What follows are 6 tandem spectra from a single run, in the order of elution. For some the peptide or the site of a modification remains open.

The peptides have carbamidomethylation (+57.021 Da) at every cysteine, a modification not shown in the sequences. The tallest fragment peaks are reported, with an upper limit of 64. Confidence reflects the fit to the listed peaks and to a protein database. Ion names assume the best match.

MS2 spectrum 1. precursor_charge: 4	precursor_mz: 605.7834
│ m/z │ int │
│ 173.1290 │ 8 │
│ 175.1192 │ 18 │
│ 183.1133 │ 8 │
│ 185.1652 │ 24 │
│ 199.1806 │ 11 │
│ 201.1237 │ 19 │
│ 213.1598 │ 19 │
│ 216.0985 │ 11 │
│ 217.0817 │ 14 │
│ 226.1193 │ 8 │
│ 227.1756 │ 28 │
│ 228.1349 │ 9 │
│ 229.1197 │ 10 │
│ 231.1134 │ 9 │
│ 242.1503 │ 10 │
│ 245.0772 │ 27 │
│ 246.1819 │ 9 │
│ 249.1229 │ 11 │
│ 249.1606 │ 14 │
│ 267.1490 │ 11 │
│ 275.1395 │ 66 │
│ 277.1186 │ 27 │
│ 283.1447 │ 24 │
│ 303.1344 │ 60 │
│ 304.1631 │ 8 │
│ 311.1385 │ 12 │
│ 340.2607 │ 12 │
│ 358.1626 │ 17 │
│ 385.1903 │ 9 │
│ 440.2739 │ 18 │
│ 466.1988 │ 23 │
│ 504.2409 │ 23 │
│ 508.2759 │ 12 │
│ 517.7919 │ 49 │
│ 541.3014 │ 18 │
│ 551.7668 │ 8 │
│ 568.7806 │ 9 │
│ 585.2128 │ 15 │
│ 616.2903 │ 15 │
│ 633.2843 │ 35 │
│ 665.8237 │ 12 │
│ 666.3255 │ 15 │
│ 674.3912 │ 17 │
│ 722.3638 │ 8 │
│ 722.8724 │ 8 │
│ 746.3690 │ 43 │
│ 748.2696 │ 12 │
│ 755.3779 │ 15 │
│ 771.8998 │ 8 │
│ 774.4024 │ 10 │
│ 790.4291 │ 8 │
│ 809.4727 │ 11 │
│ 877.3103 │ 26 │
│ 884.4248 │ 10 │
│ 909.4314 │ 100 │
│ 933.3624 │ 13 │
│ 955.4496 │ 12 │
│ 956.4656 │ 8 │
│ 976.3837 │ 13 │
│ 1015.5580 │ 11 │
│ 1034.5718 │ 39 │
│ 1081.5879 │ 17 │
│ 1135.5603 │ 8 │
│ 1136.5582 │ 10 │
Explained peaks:
y3: 440.2739
y6: 755.3779
y7: 884.4248
y8: 955.4496
y9^2: 551.7668
y10^2: 616.2903
y11^2: 665.8237
y12^2: 722.3638
y13^2: 771.8998
b5: 585.2128
b6: 748.2696
b7: 877.3103
b8: 976.3837
y5-H2O: 666.3255
y15-NH3^2: 909.4314
Putative peptide: THEGCYEVLVEFAEAEDHRK as its M+1 isotope
Confidence in the match: 99%
Alternatives: -
Mods: only the fixed ones; Elemental formula: C104H155N29O36S; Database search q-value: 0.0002; Neutral mass: 2419.104 Da (M+1 peak); Residues whose order the peaks leave open: T1-C5, A15-D17, H18-K20

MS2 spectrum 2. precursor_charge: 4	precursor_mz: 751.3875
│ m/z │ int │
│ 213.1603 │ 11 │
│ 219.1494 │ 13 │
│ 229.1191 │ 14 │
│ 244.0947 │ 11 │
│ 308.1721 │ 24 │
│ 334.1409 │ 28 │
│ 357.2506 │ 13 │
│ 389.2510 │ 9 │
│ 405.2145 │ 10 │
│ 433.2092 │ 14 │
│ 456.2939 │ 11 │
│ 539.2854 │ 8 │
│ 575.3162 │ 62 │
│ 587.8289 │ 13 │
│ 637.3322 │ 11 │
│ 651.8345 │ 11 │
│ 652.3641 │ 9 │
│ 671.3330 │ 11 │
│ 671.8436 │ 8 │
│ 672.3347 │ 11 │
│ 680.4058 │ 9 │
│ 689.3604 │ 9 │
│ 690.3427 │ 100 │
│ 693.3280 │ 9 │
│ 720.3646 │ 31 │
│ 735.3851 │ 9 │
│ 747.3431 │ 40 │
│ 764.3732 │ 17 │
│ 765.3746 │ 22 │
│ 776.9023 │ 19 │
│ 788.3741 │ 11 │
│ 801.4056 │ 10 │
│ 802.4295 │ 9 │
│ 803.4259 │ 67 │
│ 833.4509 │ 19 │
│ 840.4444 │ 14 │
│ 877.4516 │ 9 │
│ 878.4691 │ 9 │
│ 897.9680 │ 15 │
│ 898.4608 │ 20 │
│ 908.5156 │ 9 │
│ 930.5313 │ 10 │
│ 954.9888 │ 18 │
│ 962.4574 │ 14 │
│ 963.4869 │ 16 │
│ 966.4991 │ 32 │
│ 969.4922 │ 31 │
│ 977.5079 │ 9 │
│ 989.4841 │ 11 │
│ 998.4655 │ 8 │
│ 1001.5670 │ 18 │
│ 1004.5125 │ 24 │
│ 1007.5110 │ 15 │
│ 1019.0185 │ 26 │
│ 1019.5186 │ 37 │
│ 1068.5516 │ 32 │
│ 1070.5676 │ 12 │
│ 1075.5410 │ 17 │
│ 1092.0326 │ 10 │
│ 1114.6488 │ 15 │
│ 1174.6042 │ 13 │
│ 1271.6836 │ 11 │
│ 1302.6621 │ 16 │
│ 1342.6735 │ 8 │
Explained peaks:
y3: 389.2510
y5: 575.3162
y6: 690.3427
y7: 803.4259
y8: 966.4991
b3: 308.1721
b6: 671.3330
b9: 962.4574
b10: 1075.5410
b11: 1174.6042
b12: 1302.6621
b12^2: 651.8345
b13^2: 720.3646
b14^2: 776.9023
b15^2: 833.4509
b16^2: 897.9680
b17^2: 954.9888
b18^2: 1019.0185
y6-H2O: 672.3347
b19-NH3^2: 1092.0326
int(LV): 213.1603
int(LN[Deamidated]): 229.1191
int(EN): 244.0947
int(QYL): 405.2145
b18^2 iso1: 1019.5186
Putative peptide: LGHPHEYGALVQHIIENQYLN[Deamidated]GETIR
Confidence in the match: 99%
Alternatives: -
Mods: deamidation on N21; Elemental formula: C134H204N38O41; Precursor error: +5.4 ppm; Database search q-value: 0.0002; Neutral mass: 3001.521 Da; Residues whose order the peaks leave open: L1-H3, P4-E6, Y7-A9, G22-E23, T24-R26

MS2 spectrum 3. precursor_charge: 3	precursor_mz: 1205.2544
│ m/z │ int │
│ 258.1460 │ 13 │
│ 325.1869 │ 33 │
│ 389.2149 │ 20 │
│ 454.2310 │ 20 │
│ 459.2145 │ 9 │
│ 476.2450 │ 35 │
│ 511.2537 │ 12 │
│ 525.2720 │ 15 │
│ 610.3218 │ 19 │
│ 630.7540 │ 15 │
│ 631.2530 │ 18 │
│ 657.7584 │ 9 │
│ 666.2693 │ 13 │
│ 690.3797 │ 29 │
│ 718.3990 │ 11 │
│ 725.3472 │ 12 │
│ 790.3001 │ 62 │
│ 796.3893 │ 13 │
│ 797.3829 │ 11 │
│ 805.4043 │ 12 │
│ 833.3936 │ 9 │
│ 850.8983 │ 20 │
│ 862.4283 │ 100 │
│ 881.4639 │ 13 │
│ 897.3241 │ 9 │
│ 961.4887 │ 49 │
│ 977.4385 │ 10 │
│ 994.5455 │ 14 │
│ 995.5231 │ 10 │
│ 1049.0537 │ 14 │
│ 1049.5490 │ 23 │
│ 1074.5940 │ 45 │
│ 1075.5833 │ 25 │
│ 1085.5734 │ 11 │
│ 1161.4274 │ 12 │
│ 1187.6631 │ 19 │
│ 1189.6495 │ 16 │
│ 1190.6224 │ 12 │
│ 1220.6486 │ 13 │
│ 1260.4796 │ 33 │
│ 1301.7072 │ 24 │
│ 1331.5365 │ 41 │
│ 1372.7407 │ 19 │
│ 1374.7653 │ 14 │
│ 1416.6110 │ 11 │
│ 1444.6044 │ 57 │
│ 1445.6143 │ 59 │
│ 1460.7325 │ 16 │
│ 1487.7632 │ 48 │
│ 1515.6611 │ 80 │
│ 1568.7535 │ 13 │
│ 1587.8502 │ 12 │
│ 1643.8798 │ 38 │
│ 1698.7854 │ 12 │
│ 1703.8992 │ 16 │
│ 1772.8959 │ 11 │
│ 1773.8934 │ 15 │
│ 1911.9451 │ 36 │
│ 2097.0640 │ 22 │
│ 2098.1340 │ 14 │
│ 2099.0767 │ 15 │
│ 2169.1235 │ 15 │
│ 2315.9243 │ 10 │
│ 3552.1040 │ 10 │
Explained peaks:
y3: 389.2149
y4: 476.2450
y6: 690.3797
y7: 805.4043
y8: 862.4283
y9: 961.4887
y10: 1074.5940
y11: 1187.6631
y12: 1301.7072
y13: 1372.7407
y14: 1487.7632
y16: 1643.8798
y17: 1772.8959
y20: 2097.0640
y20^2: 1049.0537
b7: 790.3001
b10: 1161.4274
b11: 1260.4796
b11^2: 630.7540
b12: 1331.5365
b12^2: 666.2693
b13: 1444.6044
b14: 1515.6611
b30^2: 1568.7535
y2-NH3: 258.1460
y4-NH3: 459.2145
y28-NH3^2: 1460.7325
b12-NH3^2: 657.7584
int(PNL): 325.1869
int(PNLE): 454.2310
int(PNLEG): 511.2537
int(PNLEGV): 610.3218
b11^2 iso1: 631.2530
y20^2 iso1: 1049.5490
b13 iso1: 1445.6143
y17 iso1: 1773.8934
Putative peptide: YTADSHDPCNVAIAPNLEGVDANLLVGDTLSNQK as its M+2 isotope
Confidence in the match: 98%
Alternatives: -
Mods: only the fixed ones; Elemental formula: C153H243N43O56S; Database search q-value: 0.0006; Neutral mass: 3612.741 Da (M+2 peak); Residues whose order the peaks leave open: Y1-D7, P8-N10, P15-L17, G19-V20, T29-L30, N32-K34

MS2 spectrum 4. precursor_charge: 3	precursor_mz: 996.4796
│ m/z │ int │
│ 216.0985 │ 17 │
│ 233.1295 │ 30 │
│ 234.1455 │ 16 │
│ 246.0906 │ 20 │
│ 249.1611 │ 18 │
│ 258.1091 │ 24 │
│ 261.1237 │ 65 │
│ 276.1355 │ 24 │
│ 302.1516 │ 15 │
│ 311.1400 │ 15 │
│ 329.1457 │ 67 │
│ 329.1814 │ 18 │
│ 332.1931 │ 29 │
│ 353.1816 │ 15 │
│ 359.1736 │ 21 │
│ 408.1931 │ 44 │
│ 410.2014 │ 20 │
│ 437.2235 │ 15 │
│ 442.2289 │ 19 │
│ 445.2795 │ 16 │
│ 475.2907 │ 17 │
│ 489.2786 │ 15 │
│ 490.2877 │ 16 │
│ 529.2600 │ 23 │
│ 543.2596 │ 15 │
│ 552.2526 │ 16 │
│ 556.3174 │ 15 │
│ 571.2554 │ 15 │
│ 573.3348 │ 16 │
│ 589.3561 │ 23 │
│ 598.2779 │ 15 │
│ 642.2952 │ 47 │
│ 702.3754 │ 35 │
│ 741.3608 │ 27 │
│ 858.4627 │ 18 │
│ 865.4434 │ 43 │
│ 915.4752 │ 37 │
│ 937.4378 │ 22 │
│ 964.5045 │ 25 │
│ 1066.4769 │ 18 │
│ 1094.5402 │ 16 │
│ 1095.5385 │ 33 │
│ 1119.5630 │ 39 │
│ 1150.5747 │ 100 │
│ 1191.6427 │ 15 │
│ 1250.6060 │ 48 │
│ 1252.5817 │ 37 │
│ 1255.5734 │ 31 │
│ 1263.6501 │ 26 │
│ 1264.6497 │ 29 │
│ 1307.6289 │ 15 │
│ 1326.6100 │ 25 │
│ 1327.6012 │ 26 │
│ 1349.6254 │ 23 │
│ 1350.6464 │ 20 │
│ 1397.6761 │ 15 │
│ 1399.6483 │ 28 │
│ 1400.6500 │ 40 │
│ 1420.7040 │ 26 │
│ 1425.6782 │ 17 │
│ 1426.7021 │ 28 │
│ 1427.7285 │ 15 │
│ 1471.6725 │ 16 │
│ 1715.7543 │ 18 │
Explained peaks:
y3: 332.1931
y4: 445.2795
y5: 573.3348
y6: 702.3754
y7: 865.4434
y8: 964.5045
y10: 1150.5747
y11: 1263.6501
y12: 1426.7021
b3: 329.1457
b4: 442.2289
b5: 529.2600
y5-NH3: 556.3174
b3-H2O: 311.1400
int(PGF): 302.1516
int(QIS): 329.1814
y11 iso1: 1264.6497
Putative peptide: AEQISPGFYSTNTYYIGEVYEQLGQK as its M+2 isotope
Confidence in the match: 80%
Alternatives: AEQISPGFYSTN[Deamidated]TYYIGEVYEQLGQK as its M+1 isotope (confidence 5%)
Neutral mass: 2986.417 Da (M+2 peak)

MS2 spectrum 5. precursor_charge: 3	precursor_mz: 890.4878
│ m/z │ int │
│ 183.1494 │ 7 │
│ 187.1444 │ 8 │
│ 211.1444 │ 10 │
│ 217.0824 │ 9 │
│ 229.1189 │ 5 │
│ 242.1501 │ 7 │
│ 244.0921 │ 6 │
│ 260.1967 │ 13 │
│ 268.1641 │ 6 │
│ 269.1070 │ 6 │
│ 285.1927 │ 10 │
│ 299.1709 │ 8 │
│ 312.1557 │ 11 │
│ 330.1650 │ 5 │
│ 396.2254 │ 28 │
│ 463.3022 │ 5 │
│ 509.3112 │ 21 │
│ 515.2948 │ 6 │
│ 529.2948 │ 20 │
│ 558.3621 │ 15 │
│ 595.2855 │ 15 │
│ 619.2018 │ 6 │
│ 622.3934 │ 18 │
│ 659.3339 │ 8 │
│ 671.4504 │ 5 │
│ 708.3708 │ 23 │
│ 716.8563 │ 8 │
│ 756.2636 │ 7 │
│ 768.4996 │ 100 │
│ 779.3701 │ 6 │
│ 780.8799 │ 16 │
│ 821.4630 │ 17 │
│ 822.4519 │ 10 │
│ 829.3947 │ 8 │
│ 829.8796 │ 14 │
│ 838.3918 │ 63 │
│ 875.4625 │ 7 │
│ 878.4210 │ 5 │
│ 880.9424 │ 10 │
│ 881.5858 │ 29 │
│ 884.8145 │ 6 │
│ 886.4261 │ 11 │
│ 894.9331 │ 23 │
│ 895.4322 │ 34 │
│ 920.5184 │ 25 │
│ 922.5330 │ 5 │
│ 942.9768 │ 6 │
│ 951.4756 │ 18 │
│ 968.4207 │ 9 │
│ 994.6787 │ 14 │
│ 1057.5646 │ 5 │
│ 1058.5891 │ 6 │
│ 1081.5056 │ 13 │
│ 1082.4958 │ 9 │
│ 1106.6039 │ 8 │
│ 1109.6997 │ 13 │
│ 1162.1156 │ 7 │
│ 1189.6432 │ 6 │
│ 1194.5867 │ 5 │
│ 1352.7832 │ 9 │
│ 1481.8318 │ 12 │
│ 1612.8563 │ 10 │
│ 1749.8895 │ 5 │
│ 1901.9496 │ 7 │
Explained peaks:
y2: 260.1967
y3^2: 187.1444
y5: 558.3621
y6: 671.4504
y7: 768.4996
y8: 881.5858
y9: 994.6787
y10: 1109.6997
y12: 1352.7832
y13: 1481.8318
y14: 1612.8563
y15^2: 875.4625
y19^2: 1106.6039
b2: 217.0824
b3: 330.1650
b5: 595.2855
b6: 708.3708
b7: 821.4630
b8: 920.5184
b9: 1057.5646
b9^2: 529.2948
b11^2: 659.3339
b13^2: 780.8799
b14^2: 838.3918
b15^2: 894.9331
b16: 1901.9496
b16^2: 951.4756
y20-NH3^2: 1162.1156
b3-H2O: 312.1557
b14-H2O^2: 829.3947
b14-NH3^2: 829.8796
b15-NH3^2: 886.4261
b16-NH3^2: 942.9768
precursor-NH3^3: 884.8145
int(LP-CO): 183.1494
int(LP): 211.1444
int(DI): 229.1189
int(IQ): 242.1501
int(EN): 244.0921
int(PLG): 268.1641
int(HM): 269.1070
int(LGQ): 299.1709
int(PLGQ): 396.2254
int(HILV): 463.3022
int(PLGQI): 509.3112
int(PLGQIL): 622.3934
b15^2 iso1: 895.4322
Putative peptide: N[Deamidated]TIQHILVHMENEDILPLGQILK
Confidence in the match: 95%
Alternatives: -
Mods: deamidation on N1; Elemental formula: C119H197N31O36S; Precursor error: +5.9 ppm; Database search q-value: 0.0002; Neutral mass: 2668.442 Da; Residues whose order the peaks leave open: N1-T2, N12-E13, G19-Q20, L22-K23

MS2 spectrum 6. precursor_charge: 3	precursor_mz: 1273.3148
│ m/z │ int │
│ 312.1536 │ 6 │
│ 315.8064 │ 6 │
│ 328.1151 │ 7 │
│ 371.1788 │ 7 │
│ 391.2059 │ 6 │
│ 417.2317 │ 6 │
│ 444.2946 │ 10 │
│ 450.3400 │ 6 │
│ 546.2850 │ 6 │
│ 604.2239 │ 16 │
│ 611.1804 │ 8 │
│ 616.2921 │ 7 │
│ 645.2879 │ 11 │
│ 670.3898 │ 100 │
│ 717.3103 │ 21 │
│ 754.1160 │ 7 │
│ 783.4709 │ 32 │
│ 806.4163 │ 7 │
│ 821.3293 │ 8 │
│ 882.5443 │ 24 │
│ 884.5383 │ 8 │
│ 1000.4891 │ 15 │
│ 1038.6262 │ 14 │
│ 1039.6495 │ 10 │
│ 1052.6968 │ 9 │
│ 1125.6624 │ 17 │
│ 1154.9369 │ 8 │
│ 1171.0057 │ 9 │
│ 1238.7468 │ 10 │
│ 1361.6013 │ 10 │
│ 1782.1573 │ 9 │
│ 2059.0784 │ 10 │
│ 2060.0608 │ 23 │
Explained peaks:
y4: 444.2946
y6: 670.3898
y7: 783.4709
y8: 882.5443
y10: 1038.6262
y11: 1125.6624
y12: 1238.7468
y19: 2059.0784
b9: 1000.4891
int(PVD): 312.1536
int(PDD): 328.1151
int(PDDFE): 604.2239
int(PVDAFD): 645.2879
int(PDDFEL): 717.3103
Putative peptide: AVIPDDFELPVDAFDIPICYDGDLSGVVIPEGLVR as its M+2 isotope
Confidence in the match: 90%
Alternatives: -
Mods: only the fixed ones; Elemental formula: C174H267N39O55S; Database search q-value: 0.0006; Neutral mass: 3816.923 Da (M+2 peak); Residues whose order the peaks leave open: A1-L9, P10-I16, P17-D23, G26-V27, P30-E31, G32-R35

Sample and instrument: Protease for the digest: trypsin. Fragmentation was carried out by HCD.